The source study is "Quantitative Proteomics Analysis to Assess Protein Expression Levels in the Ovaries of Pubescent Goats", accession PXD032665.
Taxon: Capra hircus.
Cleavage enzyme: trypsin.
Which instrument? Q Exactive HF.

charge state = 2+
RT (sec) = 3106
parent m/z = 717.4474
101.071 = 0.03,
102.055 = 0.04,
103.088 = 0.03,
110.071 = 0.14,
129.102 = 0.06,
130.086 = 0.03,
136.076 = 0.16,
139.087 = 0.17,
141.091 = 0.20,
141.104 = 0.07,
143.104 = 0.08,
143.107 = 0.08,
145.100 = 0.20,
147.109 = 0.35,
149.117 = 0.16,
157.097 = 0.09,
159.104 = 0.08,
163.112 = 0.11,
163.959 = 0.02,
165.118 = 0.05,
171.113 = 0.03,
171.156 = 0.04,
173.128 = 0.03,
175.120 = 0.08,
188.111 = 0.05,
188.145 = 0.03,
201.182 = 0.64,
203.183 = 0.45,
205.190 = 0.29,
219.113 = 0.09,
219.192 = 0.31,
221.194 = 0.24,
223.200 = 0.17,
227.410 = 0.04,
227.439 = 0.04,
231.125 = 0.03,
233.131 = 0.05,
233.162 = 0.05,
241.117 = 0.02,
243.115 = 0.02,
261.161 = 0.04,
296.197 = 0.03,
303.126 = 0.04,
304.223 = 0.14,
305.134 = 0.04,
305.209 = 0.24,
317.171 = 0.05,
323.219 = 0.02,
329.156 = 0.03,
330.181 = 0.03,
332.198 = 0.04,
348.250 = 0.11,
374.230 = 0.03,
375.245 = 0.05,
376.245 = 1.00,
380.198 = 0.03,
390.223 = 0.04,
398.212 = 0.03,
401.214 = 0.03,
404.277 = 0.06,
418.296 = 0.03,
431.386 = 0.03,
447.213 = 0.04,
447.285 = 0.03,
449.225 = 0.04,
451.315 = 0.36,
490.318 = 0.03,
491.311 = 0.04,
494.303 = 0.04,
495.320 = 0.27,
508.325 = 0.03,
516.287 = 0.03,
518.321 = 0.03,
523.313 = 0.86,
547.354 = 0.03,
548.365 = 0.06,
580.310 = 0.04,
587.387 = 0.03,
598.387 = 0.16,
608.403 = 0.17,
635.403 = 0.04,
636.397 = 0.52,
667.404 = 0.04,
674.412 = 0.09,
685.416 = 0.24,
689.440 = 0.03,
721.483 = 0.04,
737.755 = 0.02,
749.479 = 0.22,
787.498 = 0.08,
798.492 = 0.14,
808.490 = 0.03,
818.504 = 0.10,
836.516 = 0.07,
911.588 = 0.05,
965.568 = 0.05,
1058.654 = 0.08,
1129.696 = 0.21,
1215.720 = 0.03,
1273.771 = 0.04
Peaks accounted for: 451.315 is y1 +K[iTRAQ8plex]; 598.387 is y2 +F; 685.416 is y3 +S; 798.492 is y4 +I; 911.588 is y5 +I; 1058.654 is y6 +F; 376.245 is b1 +[iTRAQ8plex]-A; 523.313 is b2 +F; 636.397 is b3 +I; 749.479 is b4 +I; 836.516 is b5 +S; 667.404 is y3-H2O; 447.285 is y5-H2O^2+; 818.504 is b5-H2O; 965.568 is b6-H2O; 348.250 is a1; 495.320 is a2; 608.403 is a3; 721.483 is a4; 305.209 is intact tag
Top hit: [iTRAQ8plex]-AFIISFK[iTRAQ8plex]
Match probability: 95%
PTMs: an iTRAQ 8-plex tag on the N-terminus and an iTRAQ 8-plex tag on K7 | Calculated monoisotopic mass: 1432.8903 Da | Precursor mass error: -7.0 ppm | Share of listed intensity explained: 42% | Bonds covered: 6 of 6 | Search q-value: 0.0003